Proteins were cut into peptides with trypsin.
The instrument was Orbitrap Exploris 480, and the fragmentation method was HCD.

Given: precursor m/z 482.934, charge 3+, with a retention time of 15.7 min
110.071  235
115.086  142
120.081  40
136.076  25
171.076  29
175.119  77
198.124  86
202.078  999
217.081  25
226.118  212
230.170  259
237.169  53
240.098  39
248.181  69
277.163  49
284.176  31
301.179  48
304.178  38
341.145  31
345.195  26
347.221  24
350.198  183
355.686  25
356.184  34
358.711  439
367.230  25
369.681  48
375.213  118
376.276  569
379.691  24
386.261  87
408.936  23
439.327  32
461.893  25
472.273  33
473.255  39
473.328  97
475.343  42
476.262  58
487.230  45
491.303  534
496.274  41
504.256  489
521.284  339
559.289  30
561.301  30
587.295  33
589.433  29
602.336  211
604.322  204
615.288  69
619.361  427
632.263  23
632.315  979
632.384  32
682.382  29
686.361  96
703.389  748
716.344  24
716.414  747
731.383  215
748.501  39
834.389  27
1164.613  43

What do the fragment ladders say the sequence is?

Charge 3+ and m/z 482.934 put the neutral mass of the precursor at 1445.780 Da.

Starting from water plus a proton (19.018), the y series reads from the C-terminus:
y1 376.276: +357.258 = K(+229.16)
y2 491.303: +115.027 = D
y3 619.361: +128.058 = Q
y4 716.414: +97.053 = P
Beyond the last y ion, up to the whole peptide (MH+): 730.37 = a gap, not read here

Beginning at a proton (1.007), read the b ions from the N-terminus:
b2 304.178: +303.171 = possibly F + R (order not shown)
b3 375.213: +71.035 = A
b4 504.256: +129.043 = E
b5 632.315: +128.059 = Q
b6 731.383: +99.068 = V

The steps fix [303.171]AEQVPQDK(tmt), where a mass stands for residues that they leave open.

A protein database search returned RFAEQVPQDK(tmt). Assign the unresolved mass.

303.171 = RF (calculated 303.170)
Total: 1445.783 Da calculated, 1445.780 Da from the precursor.

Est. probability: 0.99
Ions assigned:
  120.081 imm(F)
  198.124 PQ-CO internal
  226.118 PQ internal
  230.170 whole tag
  301.179 y3-H2O++
  304.178 b2
  341.145 PQD internal
  347.221 a3
  350.198 y4-NH3++
  358.711 y4++
  375.213 b3
  376.276 y1
  472.273 y6++
  476.262 a4
  487.230 b4-NH3
  491.303 y2
  504.256 b4
  602.336 y3-NH3
  604.322 a5
  615.288 b5-NH3
  619.361 y3
  632.315 b5
  703.389 a6
  716.414 y4
  731.383 b6